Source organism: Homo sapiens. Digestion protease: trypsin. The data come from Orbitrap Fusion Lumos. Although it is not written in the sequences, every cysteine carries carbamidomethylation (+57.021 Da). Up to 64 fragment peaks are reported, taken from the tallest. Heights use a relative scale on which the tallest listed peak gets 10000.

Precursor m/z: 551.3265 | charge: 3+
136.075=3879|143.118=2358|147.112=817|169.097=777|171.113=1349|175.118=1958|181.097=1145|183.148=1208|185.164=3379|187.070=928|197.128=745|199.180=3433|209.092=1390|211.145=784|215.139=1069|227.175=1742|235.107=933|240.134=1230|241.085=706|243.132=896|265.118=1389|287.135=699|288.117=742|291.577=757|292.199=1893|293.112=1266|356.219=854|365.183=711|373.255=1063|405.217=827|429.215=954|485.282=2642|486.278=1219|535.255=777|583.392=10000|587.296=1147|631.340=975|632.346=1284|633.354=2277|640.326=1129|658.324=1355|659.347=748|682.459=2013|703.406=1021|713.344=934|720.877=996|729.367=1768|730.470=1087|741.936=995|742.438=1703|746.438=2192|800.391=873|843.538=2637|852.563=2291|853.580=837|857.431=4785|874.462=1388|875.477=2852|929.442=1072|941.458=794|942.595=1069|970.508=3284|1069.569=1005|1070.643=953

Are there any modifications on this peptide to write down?
Nope.

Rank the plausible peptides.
{"RFGPEAAAGLVPLVVR": "near certain"}

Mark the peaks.
| m/z | ion |
|---|---|
| 583.392 | y5 |
| 857.431 | b9 |
| 970.508 | b10 |
| 852.563 | y8 |
| 682.459 | y6 |
| 175.118 | y1 |
| 292.199 | y5^2+ |
| 729.367 | b7 |
| 658.324 | b6 |
| 587.296 | b5 |
| 640.326 | b6-H2O |
| 373.255 | y3 |
| 1069.569 | b11 |
| 429.215 | b9^2+ |
| 365.183 | b7^2+ |

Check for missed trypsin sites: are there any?
1 in total, after R1.

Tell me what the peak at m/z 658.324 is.
m/z 658.324 represents b6, namely the first 6 residues (RFGPEA), charge 1+.